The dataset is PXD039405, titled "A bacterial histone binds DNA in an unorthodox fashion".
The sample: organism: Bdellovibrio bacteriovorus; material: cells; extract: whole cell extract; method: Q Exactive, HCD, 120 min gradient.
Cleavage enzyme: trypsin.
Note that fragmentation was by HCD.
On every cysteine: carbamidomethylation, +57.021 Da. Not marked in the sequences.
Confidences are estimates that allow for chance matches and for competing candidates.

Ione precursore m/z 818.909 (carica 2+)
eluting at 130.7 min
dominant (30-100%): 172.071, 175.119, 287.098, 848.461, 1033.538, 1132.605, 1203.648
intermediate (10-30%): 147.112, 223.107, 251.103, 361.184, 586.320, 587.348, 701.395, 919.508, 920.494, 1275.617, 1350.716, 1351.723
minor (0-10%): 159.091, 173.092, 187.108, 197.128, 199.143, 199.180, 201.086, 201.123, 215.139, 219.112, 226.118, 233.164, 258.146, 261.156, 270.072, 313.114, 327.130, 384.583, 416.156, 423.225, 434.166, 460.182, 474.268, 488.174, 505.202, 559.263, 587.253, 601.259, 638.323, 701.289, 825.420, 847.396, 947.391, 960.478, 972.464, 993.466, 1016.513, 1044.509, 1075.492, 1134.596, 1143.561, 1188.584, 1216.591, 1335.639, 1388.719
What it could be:
1) NGDFAVNAFNLIADR [99%]
Modifications: none | Chemical formula: C72H109N21O23 | Theoretical neutral mass: 1635.8005 Da | Share of listed intensity explained: 64% | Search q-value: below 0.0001
Assignments: 175.119 is y1, 361.184 is y3, 474.268 is y4, 587.348 is y5, 701.395 is y6, 848.461 is y7, 919.508 is y8, 1033.538 is y9, 1132.605 is y10, 1203.648 is y11, 1350.716 is y12, 172.071 is b2, 287.098 is b3, 434.166 is b4, 505.202 is b5, 1016.513 is y9-NH3, 270.072 is b3-NH3, 416.156 is b4-H2O, 488.174 is b5-NH3, 587.253 is b6-NH3, 701.289 is b7-NH3, 219.112 is FA internal, 1351.723 is y12 isotope